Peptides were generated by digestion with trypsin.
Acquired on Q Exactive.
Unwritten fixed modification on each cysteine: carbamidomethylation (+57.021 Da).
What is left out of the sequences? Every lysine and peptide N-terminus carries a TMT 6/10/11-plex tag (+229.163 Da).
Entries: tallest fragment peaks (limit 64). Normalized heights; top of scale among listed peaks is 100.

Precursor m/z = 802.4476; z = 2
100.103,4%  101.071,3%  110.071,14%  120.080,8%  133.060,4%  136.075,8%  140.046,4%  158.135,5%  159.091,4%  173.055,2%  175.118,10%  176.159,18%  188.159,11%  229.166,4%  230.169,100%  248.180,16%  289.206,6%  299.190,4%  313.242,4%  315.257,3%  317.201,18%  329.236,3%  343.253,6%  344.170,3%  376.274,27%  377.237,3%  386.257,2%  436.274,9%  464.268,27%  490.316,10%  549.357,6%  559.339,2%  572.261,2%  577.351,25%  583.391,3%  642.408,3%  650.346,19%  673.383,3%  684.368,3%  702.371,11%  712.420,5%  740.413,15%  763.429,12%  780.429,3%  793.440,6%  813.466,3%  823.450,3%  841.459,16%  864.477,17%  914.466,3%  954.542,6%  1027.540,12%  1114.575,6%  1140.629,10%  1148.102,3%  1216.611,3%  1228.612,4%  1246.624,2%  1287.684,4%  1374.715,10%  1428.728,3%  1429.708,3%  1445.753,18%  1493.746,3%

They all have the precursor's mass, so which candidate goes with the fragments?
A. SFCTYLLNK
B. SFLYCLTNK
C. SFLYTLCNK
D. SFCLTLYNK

Answer: C
The b and y ion matches total 8 for A, 12 for B, 16 for C and 8 for D.

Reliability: 99%
Interpreted peaks: 230.169 -> intact tag, 464.268 -> b2, 376.274 -> y1, 577.351 -> b3, 650.346 -> y3, 317.201 -> b1, 864.477 -> y5, 841.459 -> b5, 740.413 -> b4, 1027.540 -> y6, 763.429 -> y4, 490.316 -> y2, 1140.629 -> y7, 436.274 -> a2, 136.075 -> Imm-Y, 120.080 -> Imm-F, 954.542 -> b6, 549.357 -> a3, 793.440 -> p-H2O²⁺, 289.206 -> a1, 1114.575 -> b7, 712.420 -> a4, 1287.684 -> y8, 1228.612 -> b8, 823.450 -> b5-H2O, 813.466 -> a5, 559.339 -> b3-H2O